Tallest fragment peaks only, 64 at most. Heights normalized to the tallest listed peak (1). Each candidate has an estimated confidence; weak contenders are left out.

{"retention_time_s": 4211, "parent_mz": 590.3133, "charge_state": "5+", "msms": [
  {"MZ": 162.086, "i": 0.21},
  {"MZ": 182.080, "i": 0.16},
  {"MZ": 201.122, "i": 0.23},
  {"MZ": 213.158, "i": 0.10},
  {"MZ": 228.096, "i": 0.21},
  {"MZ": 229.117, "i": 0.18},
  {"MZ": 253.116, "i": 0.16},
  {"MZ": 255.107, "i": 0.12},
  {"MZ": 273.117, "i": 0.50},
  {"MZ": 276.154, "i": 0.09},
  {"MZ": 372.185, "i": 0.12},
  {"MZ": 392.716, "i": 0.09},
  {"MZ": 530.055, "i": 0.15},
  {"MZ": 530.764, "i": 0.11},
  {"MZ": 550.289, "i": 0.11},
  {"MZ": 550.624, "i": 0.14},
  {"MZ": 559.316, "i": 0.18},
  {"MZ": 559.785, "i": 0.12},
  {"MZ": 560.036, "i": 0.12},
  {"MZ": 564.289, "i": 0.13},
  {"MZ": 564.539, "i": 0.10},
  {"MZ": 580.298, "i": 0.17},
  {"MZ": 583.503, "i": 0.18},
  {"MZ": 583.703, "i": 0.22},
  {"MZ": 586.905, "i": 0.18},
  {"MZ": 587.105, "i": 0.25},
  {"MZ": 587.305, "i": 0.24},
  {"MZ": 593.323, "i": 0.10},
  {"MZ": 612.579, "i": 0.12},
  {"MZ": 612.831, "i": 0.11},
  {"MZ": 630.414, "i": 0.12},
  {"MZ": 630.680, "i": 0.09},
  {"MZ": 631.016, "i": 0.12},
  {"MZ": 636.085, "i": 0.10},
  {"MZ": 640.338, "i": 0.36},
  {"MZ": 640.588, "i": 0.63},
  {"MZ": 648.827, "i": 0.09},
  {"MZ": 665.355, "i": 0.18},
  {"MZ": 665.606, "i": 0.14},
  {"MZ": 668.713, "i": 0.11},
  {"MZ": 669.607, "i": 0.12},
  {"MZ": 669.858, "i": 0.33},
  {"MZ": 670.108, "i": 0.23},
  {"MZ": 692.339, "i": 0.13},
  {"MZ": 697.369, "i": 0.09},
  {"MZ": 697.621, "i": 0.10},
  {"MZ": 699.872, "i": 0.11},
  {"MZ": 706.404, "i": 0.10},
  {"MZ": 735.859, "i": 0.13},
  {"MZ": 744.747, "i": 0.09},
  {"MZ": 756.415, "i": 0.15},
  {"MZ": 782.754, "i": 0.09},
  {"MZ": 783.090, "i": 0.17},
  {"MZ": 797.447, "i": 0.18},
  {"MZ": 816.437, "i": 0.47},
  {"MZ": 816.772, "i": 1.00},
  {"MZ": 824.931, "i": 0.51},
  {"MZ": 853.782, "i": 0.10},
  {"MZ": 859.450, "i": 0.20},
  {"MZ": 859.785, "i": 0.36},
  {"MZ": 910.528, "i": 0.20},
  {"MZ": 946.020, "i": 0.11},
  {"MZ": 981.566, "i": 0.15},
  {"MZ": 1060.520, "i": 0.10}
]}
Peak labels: 276.154 [y(2)+ +EK]; 1060.520 [y(9)+]; 530.764 [y(9)++]; 580.298 [y(10)++ +V]; 648.827 [y(11)++ +H]; 824.931 [y(15)++]; 550.289 [y(15)+++]; 630.680 [y(17)+++ +LK]; 782.754 [y(21)+++]; 816.437 [y(22)+++ +T]; 859.450 [y(23)+++ +E]; 273.117 [b(2)+ +[Carbamidomethyl]-SQ]; 372.185 [b(3)+ +V]; 255.107 [b(2)-H2O+]; 586.905 [precursor-NH3^5]; 550.624 [y(15)+++ M+1]; 587.105 [precursor-NH3^5 M+1]; 587.305 [precursor-NH3^5 M+2]; 631.016 [y(17)+++ M+1]; 783.090 [y(21)+++ M+1]; 816.772 [y(22)+++ M+1]; 859.785 [y(23)+++ M+1]
Best hit: [Carbamidomethyl]-SQVETDDLILKPGVVHVIDVDRGEEK
Probability correct: 35%
Competing matches: other (confidence 65%)

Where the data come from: Biological source: Homo sapiens. The digestion used trypsin. Instrument: Orbitrap Fusion Lumos, HCD.